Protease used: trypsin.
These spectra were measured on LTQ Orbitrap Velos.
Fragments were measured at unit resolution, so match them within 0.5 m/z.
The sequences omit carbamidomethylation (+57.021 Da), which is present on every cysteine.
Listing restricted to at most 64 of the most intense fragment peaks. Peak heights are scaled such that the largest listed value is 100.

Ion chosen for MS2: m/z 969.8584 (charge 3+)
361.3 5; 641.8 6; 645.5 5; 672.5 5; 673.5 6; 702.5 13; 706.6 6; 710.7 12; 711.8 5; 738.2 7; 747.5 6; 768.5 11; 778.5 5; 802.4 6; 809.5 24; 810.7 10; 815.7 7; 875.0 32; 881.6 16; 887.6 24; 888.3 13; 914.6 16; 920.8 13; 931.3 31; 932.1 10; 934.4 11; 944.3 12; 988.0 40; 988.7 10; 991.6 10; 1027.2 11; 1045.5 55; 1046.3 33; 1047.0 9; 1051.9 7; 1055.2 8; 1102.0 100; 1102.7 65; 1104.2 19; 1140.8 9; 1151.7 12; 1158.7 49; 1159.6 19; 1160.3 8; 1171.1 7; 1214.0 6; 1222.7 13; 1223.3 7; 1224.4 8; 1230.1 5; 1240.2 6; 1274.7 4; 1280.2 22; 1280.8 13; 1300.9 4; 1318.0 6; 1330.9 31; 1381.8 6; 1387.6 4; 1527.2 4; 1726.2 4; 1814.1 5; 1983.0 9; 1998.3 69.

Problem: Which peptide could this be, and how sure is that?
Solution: FTTDQLLDLLQEAIVRHPDVLESVR
Posterior probability: 0.99
Other possibilities: none found

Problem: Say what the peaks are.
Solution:
1102.0: y19²⁺
1045.5: y18²⁺
988.0: y17²⁺
875.0: y15²⁺
931.3: y16²⁺
887.6: y23³⁺
809.5: y21-H2O³⁺ or y21-NH3³⁺
1280.2: y22²⁺
914.6: y8
1222.7: y21²⁺
702.5: y6
710.7: y12²⁺
934.4: b8
988.7: b17-H2O²⁺
810.7: y14²⁺
802.4: b7-NH3
1318.0: b23²⁺
361.3: y3

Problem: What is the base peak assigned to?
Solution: The signal at m/z 1102.0 corresponds to y19²⁺, namely the last 19 residues (LDLLQEAIVRHPDVLESVR), charge 2+.